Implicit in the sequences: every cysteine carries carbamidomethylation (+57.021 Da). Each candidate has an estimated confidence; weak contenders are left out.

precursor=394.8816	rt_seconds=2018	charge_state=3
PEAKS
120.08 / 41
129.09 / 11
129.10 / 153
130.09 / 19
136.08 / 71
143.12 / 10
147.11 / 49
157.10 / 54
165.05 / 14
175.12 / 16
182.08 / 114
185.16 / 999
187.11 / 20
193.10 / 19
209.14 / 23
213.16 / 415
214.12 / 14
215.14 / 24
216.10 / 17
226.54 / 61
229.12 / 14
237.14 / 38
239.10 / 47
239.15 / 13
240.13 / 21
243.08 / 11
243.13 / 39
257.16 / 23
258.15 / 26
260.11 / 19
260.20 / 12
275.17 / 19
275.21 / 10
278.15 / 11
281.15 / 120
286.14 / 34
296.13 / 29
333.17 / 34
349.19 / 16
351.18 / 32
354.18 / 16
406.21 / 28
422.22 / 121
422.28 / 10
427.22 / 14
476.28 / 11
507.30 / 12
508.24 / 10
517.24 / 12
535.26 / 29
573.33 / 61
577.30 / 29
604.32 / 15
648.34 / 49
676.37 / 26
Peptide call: HVNAILEMQK, 99%
Modifications: none; Formula: C51H87N15O15S; Intensity explained: 21%; Cleavages seen: 8 of 9; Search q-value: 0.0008; Precursor neutral mass: 1181.623 Da; Order taken from the database: H1-V2
Marked peaks: y1 +K (147.11), y2 +Q (275.17), y3 +M (406.21), y4 +E (535.26), y5 +L (648.34), b2 +HV (237.14), b3 +N (351.18), b4 +A (422.22), y1-H2O (129.10), y1-NH3 (130.09), y2-H2O (257.16), y2-NH3 (258.15), y4-H2O (517.24), b3-H2O (333.17), a2 (209.14)

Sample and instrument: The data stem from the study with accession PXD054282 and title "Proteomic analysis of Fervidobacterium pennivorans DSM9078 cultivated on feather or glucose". The sample originates from Fervidobacterium pennivorans DSM 9078. Conditions of this sample: strain: DSM 9078; genome: CP003260. Peptides were produced with trypsin as the protease. Acquisition instrument: Orbitrap Exploris 480.